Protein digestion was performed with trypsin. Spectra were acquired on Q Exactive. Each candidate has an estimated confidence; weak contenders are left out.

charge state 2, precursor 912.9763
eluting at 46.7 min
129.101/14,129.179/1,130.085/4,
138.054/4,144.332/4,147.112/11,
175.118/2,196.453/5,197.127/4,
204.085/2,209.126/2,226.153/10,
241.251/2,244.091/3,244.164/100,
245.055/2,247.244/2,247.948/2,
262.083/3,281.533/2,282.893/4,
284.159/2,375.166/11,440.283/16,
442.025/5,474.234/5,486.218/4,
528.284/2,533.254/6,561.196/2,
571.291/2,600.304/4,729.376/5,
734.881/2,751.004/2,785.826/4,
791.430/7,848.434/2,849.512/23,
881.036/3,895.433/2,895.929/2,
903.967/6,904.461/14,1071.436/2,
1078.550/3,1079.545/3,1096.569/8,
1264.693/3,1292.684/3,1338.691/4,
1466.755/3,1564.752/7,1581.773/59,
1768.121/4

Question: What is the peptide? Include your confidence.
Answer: QDISRPQLSAPVSSDPK
Confidence: confident
Also possible: n/a

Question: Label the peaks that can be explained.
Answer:
y1	147.112
y2	244.164
y5	533.254
y7	729.376
y14^2	734.881
y15^2	791.430
b2	244.091
b5	600.304
b10	1096.569
b12	1292.684
b14	1466.755
b15	1581.773
y1-H2O	129.101
y1-NH3	130.085
y2-H2O	226.153
b10-H2O	1078.550
b10-NH3	1079.545
b15-NH3	1564.752
a12	1264.693
prec-H2O^2	903.967
prec-NH3^2	904.461
internal PV	197.127
internal PVS	284.159
internal PVSSD	486.218